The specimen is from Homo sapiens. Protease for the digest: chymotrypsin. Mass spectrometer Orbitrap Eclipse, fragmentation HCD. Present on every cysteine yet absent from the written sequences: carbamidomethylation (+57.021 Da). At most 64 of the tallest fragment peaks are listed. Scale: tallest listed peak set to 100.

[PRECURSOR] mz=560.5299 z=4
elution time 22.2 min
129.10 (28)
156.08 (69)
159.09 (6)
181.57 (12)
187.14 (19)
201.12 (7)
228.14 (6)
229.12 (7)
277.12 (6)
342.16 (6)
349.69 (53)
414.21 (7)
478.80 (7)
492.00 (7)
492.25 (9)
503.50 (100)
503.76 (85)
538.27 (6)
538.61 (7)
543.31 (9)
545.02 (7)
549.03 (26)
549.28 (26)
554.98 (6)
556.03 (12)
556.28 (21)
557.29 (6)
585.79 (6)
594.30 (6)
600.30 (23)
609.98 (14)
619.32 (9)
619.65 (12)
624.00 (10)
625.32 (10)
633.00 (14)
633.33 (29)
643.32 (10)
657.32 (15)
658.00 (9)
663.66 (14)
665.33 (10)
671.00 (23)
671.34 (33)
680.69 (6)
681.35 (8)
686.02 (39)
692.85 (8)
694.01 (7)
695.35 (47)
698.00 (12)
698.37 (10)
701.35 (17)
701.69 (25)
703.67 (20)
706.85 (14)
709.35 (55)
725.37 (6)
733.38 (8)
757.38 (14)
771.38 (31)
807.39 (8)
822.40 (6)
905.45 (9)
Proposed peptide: IDGQGRPRTSQSEETRVWH
Posterior probability: 90%
Close rivals: none
Elemental formula: C93H147N33O32; Calculated mass: 2238.0890 Da; Error: +0.7 ppm; Peptide ends: one end was not made by the enzyme
Fragment assignments: 156.08 = y1, 342.16 = y2, 349.69 = y5 2+, 414.21 = y6 2+, 538.27 = y13 3+, 671.00 = y17 3+, 503.50 = y17 4+, 709.35 = y18 3+, 229.12 = b2, 706.85 = b13 2+, 771.38 = b14 2+, 600.30 = b16 3+, 633.33 = b17 3+, 695.35 = b18 3+, 681.35 = y5-NH3, 201.12 = a2, 556.03 = parent-H2O 4+, 556.28 = parent-NH3 4+, 543.31 = internal TRVW, 159.09 = imm(W), 503.76 = y17 4+ isotope, 538.61 = y13 3+ isotope, 671.34 = y17 3+ isotope